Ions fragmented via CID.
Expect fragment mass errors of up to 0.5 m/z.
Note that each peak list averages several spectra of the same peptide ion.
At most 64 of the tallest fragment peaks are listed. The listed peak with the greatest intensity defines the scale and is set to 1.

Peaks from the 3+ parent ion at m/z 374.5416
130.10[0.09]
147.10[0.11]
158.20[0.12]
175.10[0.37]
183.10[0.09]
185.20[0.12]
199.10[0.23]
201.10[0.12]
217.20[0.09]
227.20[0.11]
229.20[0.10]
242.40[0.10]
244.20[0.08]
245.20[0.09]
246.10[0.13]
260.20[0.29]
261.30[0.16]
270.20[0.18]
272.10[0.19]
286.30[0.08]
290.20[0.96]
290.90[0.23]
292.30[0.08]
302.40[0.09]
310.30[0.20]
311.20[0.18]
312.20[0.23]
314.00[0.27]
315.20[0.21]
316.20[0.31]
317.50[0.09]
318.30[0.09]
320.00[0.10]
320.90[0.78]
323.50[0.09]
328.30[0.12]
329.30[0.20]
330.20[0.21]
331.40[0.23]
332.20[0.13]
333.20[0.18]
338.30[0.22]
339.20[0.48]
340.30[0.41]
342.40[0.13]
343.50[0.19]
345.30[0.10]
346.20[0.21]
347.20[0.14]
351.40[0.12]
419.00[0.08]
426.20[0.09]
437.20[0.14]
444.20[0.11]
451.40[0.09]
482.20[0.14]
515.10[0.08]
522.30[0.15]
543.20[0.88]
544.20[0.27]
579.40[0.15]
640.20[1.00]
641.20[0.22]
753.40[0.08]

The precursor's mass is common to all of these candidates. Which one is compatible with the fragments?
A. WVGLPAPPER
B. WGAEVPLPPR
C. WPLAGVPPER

Option B. Ion matches (b and y): 6 for A, 12 for B and 2 for C.

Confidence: very high, 99%
Interpreted peaks: {"y1+": 175.10, "y2+": 272.10, "y4+": 482.20, "y5+": 579.40, "y5++": 290.20, "b4+": 444.20, "b5+": 543.20, "b6+": 640.20, "b6++": 320.90, "b7+": 753.40, "b8++ or b4-H2O+": 426.20, "b5+ isotope": 544.20, "b6+ isotope": 641.20}